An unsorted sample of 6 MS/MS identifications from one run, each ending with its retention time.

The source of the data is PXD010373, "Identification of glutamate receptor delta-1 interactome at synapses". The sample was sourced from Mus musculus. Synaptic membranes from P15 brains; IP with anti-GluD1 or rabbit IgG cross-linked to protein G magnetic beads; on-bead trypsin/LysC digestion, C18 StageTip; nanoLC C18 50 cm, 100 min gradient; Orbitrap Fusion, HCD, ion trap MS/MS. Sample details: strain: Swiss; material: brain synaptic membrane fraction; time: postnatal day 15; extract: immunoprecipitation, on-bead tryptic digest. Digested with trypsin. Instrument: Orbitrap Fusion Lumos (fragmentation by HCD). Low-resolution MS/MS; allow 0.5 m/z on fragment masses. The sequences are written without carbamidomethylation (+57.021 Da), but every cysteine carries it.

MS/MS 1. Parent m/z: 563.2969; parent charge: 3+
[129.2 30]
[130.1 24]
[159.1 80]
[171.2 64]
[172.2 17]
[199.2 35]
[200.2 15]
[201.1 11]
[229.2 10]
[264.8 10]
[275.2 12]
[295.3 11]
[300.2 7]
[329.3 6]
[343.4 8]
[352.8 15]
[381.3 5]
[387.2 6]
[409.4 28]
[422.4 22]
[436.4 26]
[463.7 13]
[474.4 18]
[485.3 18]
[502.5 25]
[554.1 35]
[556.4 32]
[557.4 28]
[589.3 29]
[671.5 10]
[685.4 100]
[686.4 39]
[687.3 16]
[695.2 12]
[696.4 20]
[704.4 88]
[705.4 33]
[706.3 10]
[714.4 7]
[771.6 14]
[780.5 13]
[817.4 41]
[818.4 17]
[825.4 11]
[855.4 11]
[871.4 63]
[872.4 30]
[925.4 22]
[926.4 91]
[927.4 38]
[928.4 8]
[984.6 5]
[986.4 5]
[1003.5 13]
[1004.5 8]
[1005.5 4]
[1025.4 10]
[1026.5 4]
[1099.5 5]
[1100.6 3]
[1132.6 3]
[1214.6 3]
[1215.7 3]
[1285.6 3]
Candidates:
#1 SRQLAEWLDDAKQK, 0.99
Peaks accounted for:
[129.2 30] [y1-H2O]
[130.1 24] [?]
[159.1 80] [immonium W]
[171.2 64] [?]
[172.2 17] [?]
[199.2 35] [?]
[200.2 15] [?]
[201.1 11] [?]
[229.2 10] [?]
[264.8 10] [?]
[275.2 12] [y2]
[295.3 11] [y5^2]
[300.2 7] [?]
[329.3 6] [?]
[343.4 8] [b6^2]
[352.8 15] [y6^2]
[381.3 5] [?]
[387.2 6] [?]
[409.4 28] [y7^2]
[422.4 22] [?]
[436.4 26] [b7^2]
[463.7 13] [?]
[474.4 18] [y4]
[485.3 18] [b4]
[502.5 25] [y8^2]
[554.1 35] [?]
[556.4 32] [b5]
[557.4 28] [?]
[589.3 29] [y5]
[671.5 10] [?]
[685.4 100] [b6]
[686.4 39] [b6+i]
[687.3 16] [?]
[695.2 12] [?]
[696.4 20] [?]
[704.4 88] [y6]
[705.4 33] [y6+i]
[706.3 10] [?]
[714.4 7] [?]
[771.6 14] [b13^2]
[780.5 13] [?]
[817.4 41] [y7]
[818.4 17] [y7+i]
[825.4 11] [?]
[855.4 11] [?]
[871.4 63] [b7]
[872.4 30] [b7+i]
[925.4 22] [?]
[926.4 91] [?]
[927.4 38] [?]
[928.4 8] [?]
[984.6 5] [b8]
[986.4 5] [?]
[1003.5 13] [y8]
[1004.5 8] [y8+i]
[1005.5 4] [?]
[1025.4 10] [?]
[1026.5 4] [?]
[1099.5 5] [b9]
[1100.6 3] [b9+i]
[1132.6 3] [y9]
[1214.6 3] [b10]
[1215.7 3] [?]
[1285.6 3] [b11]
Elution time: 36.5 minutes

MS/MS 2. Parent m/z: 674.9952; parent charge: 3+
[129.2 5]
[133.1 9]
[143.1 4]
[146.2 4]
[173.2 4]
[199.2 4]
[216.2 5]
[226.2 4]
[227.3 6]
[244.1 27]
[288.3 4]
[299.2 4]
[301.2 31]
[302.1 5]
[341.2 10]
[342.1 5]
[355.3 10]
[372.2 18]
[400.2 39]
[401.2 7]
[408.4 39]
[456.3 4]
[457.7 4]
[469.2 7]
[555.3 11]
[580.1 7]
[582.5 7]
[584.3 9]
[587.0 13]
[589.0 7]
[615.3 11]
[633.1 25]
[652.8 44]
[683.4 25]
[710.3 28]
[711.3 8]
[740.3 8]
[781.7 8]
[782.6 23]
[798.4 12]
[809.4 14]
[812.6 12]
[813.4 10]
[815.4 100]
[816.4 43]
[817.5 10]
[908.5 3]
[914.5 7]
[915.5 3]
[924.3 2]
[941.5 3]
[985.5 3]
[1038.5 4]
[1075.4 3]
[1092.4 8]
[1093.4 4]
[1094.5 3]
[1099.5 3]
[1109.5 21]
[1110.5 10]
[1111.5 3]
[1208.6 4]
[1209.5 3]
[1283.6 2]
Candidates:
#1 NEGVPENPSNAVPEKTQVN, 0.99
Peaks accounted for:
[129.2 5] [?]
[133.1 9] [y1]
[143.1 4] [?]
[146.2 4] [?]
[173.2 4] [?]
[199.2 4] [?]
[216.2 5] [a2]
[226.2 4] [b2-H2O]
[227.3 6] [?]
[244.1 27] [b2]
[288.3 4] [?]
[299.2 4] [?]
[301.2 31] [b3]
[302.1 5] [?]
[341.2 10] [?]
[342.1 5] [?]
[355.3 10] [?]
[372.2 18] [a4]
[400.2 39] [b4]
[401.2 7] [b4+i]
[408.4 39] [y7^2]
[456.3 4] [?]
[457.7 4] [y8^2]
[469.2 7] [a5]
[555.3 11] [b11^2]
[580.1 7] [?]
[582.5 7] [?]
[584.3 9] [?]
[587.0 13] [?]
[589.0 7] [?]
[615.3 11] [?]
[633.1 25] [?]
[652.8 44] [?]
[683.4 25] [?]
[710.3 28] [?]
[711.3 8] [?]
[740.3 8] [b7]
[781.7 8] [b15^2]
[782.6 23] [?]
[798.4 12] [y7-NH3]
[809.4 14] [a8]
[812.6 12] [y15^2]
[813.4 10] [?]
[815.4 100] [y7]
[816.4 43] [y7+i]
[817.5 10] [?]
[908.5 3] [?]
[914.5 7] [y8]
[915.5 3] [y8+i]
[924.3 2] [b9]
[941.5 3] [?]
[985.5 3] [y9]
[1038.5 4] [b10]
[1075.4 3] [?]
[1092.4 8] [b11-NH3]
[1093.4 4] [b11-NH3+i]
[1094.5 3] [?]
[1099.5 3] [y10]
[1109.5 21] [b11]
[1110.5 10] [b11+i]
[1111.5 3] [?]
[1208.6 4] [b12]
[1209.5 3] [b12+i]
[1283.6 2] [y12]
Elution time: 39.1 minutes

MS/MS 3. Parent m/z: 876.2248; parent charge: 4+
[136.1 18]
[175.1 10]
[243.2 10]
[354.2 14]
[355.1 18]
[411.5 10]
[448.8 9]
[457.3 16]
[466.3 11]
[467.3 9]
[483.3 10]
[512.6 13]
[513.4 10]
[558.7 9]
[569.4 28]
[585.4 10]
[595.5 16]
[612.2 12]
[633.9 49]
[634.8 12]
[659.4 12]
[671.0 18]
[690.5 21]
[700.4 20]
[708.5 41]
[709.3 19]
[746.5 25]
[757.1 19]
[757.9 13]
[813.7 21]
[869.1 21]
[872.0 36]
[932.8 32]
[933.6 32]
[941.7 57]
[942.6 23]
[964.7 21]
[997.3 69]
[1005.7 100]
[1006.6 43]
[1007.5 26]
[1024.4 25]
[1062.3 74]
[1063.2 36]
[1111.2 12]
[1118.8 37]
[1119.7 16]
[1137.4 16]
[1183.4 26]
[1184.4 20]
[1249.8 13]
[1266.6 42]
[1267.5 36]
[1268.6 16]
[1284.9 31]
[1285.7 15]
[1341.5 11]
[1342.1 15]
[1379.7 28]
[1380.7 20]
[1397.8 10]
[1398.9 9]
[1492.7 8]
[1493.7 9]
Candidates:
#1 [Gln->pyro-Glu]-QLEEEQRQLEILQQQLLHEQALLLEYKR, 0.99
Peaks accounted for:
[136.1 18] [immonium Y]
[175.1 10] [y1]
[243.2 10] [?]
[354.2 14] [b3]
[355.1 18] [?]
[411.5 10] [y6^2]
[448.8 9] [b7^2]
[457.3 16] [?]
[466.3 11] [y3]
[467.3 9] [?]
[483.3 10] [b4]
[512.6 13] [?]
[513.4 10] [?]
[558.7 9] [?]
[569.4 28] [b9^2]
[585.4 10] [y14^3]
[595.5 16] [y4]
[612.2 12] [b5]
[633.9 49] [b10^2]
[634.8 12] [?]
[659.4 12] [?]
[671.0 18] [y16^3]
[690.5 21] [b11^2]
[700.4 20] [y11^2]
[708.5 41] [y5]
[709.3 19] [y5+i]
[746.5 25] [?]
[757.1 19] [y12^2]
[757.9 13] [?]
[813.7 21] [y13^2]
[869.1 21] [?]
[872.0 36] [prec-H2O^4]
[932.8 32] [?]
[933.6 32] [?]
[941.7 57] [y15^2]
[942.6 23] [?]
[964.7 21] [?]
[997.3 69] [?]
[1005.7 100] [y16^2 or y8]
[1006.6 43] [?]
[1007.5 26] [?]
[1024.4 25] [b8]
[1062.3 74] [y17^2]
[1063.2 36] [?]
[1111.2 12] [?]
[1118.8 37] [y18^2]
[1119.7 16] [?]
[1137.4 16] [b9]
[1183.4 26] [y19^2]
[1184.4 20] [?]
[1249.8 13] [?]
[1266.6 42] [b10]
[1267.5 36] [b10+i]
[1268.6 16] [?]
[1284.9 31] [b21^2]
[1285.7 15] [?]
[1341.5 11] [b22^2]
[1342.1 15] [?]
[1379.7 28] [b11]
[1380.7 20] [b11+i]
[1397.8 10] [b23^2]
[1398.9 9] [?]
[1492.7 8] [b12]
[1493.7 9] [b12+i]
Elution time: 104.8 minutes

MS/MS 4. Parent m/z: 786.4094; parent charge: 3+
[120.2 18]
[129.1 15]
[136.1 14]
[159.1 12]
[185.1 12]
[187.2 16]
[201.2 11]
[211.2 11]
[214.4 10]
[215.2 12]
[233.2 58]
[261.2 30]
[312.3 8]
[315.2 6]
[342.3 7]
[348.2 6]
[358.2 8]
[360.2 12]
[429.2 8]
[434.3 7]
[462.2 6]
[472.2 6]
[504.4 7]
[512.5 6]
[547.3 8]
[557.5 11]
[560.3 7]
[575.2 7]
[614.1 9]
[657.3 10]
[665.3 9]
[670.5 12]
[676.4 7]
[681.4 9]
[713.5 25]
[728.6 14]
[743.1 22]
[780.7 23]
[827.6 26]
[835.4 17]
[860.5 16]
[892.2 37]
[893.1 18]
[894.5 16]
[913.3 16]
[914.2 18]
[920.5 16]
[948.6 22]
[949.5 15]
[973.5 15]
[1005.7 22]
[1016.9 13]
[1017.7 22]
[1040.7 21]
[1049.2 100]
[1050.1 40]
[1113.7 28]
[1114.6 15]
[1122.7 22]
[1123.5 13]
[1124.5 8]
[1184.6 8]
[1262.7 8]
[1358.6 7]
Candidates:
#1 IFSNLEDILQLHVGLNEQM[Oxidation]K, 0.99
Peaks accounted for:
[120.2 18] [immonium F]
[129.1 15] [y1-H2O]
[136.1 14] [?]
[159.1 12] [?]
[185.1 12] [?]
[187.2 16] [?]
[201.2 11] [?]
[211.2 11] [?]
[214.4 10] [?]
[215.2 12] [?]
[233.2 58] [a2]
[261.2 30] [b2]
[312.3 8] [?]
[315.2 6] [?]
[342.3 7] [?]
[348.2 6] [b3]
[358.2 8] [?]
[360.2 12] [?]
[429.2 8] [?]
[434.3 7] [a4]
[462.2 6] [b4]
[472.2 6] [?]
[504.4 7] [?]
[512.5 6] [?]
[547.3 8] [a5]
[557.5 11] [?]
[560.3 7] [?]
[575.2 7] [b5]
[614.1 9] [?]
[657.3 10] [y11^2]
[665.3 9] [y5]
[670.5 12] [?]
[676.4 7] [a6]
[681.4 9] [?]
[713.5 25] [y12^2]
[728.6 14] [?]
[743.1 22] [?]
[780.7 23] [prec-H2O^3]
[827.6 26] [y14^2]
[835.4 17] [y7]
[860.5 16] [?]
[892.2 37] [y15^2]
[893.1 18] [?]
[894.5 16] [?]
[913.3 16] [?]
[914.2 18] [?]
[920.5 16] [?]
[948.6 22] [y16^2]
[949.5 15] [?]
[973.5 15] [?]
[1005.7 22] [y17^2]
[1016.9 13] [?]
[1017.7 22] [?]
[1040.7 21] [?]
[1049.2 100] [y18^2]
[1050.1 40] [?]
[1113.7 28] [y19-H2O^2]
[1114.6 15] [?]
[1122.7 22] [y19^2]
[1123.5 13] [?]
[1124.5 8] [?]
[1184.6 8] [y10]
[1262.7 8] [?]
[1358.6 7] [?]
Elution time: 93.6 minutes

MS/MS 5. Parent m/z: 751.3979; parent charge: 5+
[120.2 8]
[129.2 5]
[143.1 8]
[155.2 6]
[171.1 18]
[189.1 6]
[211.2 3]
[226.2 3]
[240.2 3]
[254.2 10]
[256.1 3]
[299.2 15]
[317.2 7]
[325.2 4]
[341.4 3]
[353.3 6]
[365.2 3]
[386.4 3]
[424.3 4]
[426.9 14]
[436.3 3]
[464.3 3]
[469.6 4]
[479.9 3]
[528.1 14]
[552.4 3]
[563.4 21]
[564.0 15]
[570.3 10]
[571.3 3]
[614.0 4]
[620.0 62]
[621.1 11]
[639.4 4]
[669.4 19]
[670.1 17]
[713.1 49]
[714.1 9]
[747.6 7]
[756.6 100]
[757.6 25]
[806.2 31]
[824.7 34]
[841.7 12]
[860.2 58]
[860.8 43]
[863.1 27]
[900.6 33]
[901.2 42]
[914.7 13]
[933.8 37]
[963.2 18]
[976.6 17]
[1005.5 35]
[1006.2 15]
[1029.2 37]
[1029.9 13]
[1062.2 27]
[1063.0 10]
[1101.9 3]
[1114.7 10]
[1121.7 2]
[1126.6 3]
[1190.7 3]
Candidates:
#1 STQPGVVASQVLDLRDEEFAVSSVLASDVIHATRR, 0.99
Peaks accounted for:
[120.2 8] [immonium F]
[129.2 5] [?]
[143.1 8] [?]
[155.2 6] [?]
[171.1 18] [b2-H2O]
[189.1 6] [b2]
[211.2 3] [?]
[226.2 3] [?]
[240.2 3] [?]
[254.2 10] [?]
[256.1 3] [?]
[299.2 15] [b3-H2O]
[317.2 7] [b3]
[325.2 4] [?]
[341.4 3] [?]
[353.3 6] [?]
[365.2 3] [?]
[386.4 3] [?]
[424.3 4] [?]
[426.9 14] [y7^2]
[436.3 3] [?]
[464.3 3] [?]
[469.6 4] [?]
[479.9 3] [?]
[528.1 14] [y9^2 or b11^2]
[552.4 3] [b6-H2O]
[563.4 21] [y10^2]
[564.0 15] [?]
[570.3 10] [b6]
[571.3 3] [b6+i]
[614.0 4] [?]
[620.0 62] [y11^2]
[621.1 11] [?]
[639.4 4] [?]
[669.4 19] [b7]
[670.1 17] [?]
[713.1 49] [y13^2]
[714.1 9] [?]
[747.6 7] [?]
[756.6 100] [y14^2]
[757.6 25] [?]
[806.2 31] [y15^2]
[824.7 34] [y22^3]
[841.7 12] [y16^2]
[860.2 58] [?]
[860.8 43] [?]
[863.1 27] [y23^3]
[900.6 33] [y24^3]
[901.2 42] [?]
[914.7 13] [?]
[933.8 37] [y25^3]
[963.2 18] [b18^2]
[976.6 17] [y26^3]
[1005.5 35] [y27^3]
[1006.2 15] [?]
[1029.2 37] [y28^3]
[1029.9 13] [?]
[1062.2 27] [y29^3]
[1063.0 10] [b20-H2O^2]
[1101.9 3] [?]
[1114.7 10] [?]
[1121.7 2] [b21^2]
[1126.6 3] [?]
[1190.7 3] [?]
Elution time: 95.3 minutes

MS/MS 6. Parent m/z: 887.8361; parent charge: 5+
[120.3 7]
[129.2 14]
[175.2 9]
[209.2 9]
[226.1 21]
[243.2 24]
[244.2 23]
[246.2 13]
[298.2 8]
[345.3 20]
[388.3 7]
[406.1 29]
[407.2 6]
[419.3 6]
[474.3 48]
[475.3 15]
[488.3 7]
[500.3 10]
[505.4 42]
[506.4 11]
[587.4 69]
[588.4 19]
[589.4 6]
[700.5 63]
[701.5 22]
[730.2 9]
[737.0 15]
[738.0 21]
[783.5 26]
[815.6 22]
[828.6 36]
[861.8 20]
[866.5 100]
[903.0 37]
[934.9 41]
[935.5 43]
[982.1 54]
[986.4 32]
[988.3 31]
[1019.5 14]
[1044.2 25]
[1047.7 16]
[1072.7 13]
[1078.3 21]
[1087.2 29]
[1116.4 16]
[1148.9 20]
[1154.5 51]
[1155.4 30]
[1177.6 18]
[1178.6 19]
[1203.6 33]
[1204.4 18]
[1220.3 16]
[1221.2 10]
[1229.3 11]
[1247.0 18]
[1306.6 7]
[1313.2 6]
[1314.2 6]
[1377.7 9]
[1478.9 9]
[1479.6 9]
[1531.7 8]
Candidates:
#1 NKYVPQQDALEDRIMEFHHSHVGQTPAESDFQLLEVAR, 0.99
Peaks accounted for:
[120.3 7] [immonium F]
[129.2 14] [?]
[175.2 9] [y1]
[209.2 9] [?]
[226.1 21] [b2-NH3]
[243.2 24] [b2]
[244.2 23] [?]
[246.2 13] [y2]
[298.2 8] [?]
[345.3 20] [y3]
[388.3 7] [b3-H2O]
[406.1 29] [b3]
[407.2 6] [b3+i]
[419.3 6] [?]
[474.3 48] [y4]
[475.3 15] [y4+i]
[488.3 7] [?]
[500.3 10] [?]
[505.4 42] [b4]
[506.4 11] [b4+i]
[587.4 69] [y5]
[588.4 19] [y5+i]
[589.4 6] [?]
[700.5 63] [y6]
[701.5 22] [?]
[730.2 9] [?]
[737.0 15] [?]
[738.0 21] [y13^2]
[783.5 26] [?]
[815.6 22] [?]
[828.6 36] [y7]
[861.8 20] [?]
[866.5 100] [?]
[903.0 37] [?]
[934.9 41] [?]
[935.5 43] [?]
[982.1 54] [?]
[986.4 32] [?]
[988.3 31] [b25^3]
[1019.5 14] [?]
[1044.2 25] [b27^3]
[1047.7 16] [?]
[1072.7 13] [?]
[1078.3 21] [?]
[1087.2 29] [b28^3]
[1116.4 16] [?]
[1148.9 20] [?]
[1154.5 51] [b30^3]
[1155.4 30] [?]
[1177.6 18] [y10]
[1178.6 19] [?]
[1203.6 33] [b31^3]
[1204.4 18] [?]
[1220.3 16] [b20^2]
[1221.2 10] [?]
[1229.3 11] [?]
[1247.0 18] [?]
[1306.6 7] [y11]
[1313.2 6] [?]
[1314.2 6] [?]
[1377.7 9] [y12]
[1478.9 9] [?]
[1479.6 9] [?]
[1531.7 8] [?]
Elution time: 68.4 minutes